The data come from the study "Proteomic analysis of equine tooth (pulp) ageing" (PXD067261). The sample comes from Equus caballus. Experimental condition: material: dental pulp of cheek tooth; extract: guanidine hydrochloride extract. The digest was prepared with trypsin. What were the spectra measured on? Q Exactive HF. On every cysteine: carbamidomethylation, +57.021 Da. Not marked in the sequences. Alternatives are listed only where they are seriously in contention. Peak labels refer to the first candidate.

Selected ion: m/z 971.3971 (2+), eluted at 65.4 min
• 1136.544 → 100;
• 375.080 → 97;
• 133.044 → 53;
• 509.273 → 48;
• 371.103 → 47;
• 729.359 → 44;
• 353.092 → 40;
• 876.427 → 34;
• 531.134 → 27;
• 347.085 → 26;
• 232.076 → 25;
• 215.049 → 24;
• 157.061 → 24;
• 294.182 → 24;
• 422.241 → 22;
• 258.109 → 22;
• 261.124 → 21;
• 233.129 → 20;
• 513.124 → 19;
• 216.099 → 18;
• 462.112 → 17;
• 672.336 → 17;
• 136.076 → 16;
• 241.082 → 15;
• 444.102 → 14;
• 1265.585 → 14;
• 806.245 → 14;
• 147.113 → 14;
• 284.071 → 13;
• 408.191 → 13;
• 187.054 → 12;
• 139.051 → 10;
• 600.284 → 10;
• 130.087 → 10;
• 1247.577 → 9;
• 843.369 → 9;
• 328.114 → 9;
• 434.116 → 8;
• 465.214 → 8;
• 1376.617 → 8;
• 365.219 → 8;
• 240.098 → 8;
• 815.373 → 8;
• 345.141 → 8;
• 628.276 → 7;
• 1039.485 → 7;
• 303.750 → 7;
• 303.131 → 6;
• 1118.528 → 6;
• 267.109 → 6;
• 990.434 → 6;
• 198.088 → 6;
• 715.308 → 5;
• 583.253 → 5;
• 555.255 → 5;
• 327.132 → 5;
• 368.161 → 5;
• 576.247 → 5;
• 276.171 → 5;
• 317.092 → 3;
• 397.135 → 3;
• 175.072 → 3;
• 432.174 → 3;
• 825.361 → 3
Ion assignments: no ion series assigned
Match: unassigned
Precursor neutral mass: 1940.780 Da